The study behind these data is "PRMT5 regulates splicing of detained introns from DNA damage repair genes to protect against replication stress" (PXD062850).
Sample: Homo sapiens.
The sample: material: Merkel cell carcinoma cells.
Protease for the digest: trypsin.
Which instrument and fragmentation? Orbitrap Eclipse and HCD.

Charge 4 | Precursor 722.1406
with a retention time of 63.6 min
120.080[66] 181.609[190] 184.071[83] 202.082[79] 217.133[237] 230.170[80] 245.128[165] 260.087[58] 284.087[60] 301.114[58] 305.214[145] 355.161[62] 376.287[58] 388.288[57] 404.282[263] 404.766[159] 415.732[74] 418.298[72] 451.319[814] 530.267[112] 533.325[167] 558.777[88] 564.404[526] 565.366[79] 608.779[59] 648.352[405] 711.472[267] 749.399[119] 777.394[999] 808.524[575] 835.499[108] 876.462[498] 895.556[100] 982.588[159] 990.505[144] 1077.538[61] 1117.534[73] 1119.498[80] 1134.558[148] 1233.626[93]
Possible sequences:
1. [+304.2071]-VEDEVNSGVGQDGSLLSSPFLK[+304.2071] (firm)
Chemical formula: C114[13C]14H207N27[15N]4O43
Calculated monoisotopic mass: 2884.5315 Da
Intensity explained: 85%
Bonds covered: 15 of 21
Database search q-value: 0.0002
Protein: SLC35A4 upstream open reading frame protein (SLC35A4, L0R6Q1)
Residues: 28-49
Taxon: Homo sapiens
Explained peaks: 120.080: imm(F); 184.071: internal NS-18; 202.082: internal NS; 217.133: internal PF-28; 245.128: internal PF; 260.087: internal DGS; 301.114: internal GQD; 305.214: intact tag; 376.287: a1; 404.282: b1; 404.766: y4(2+); 451.319: y1; 533.325: b2; 564.404: y2; 648.352: b3; 711.472: y3; 749.399: a4; 777.394: b4; 808.524: y4; 876.462: b5; 895.556: y5; 982.588: y6; 990.505: b6; 1077.538: b7; 1117.534: b8-17; 1134.558: b8; 1233.626: b9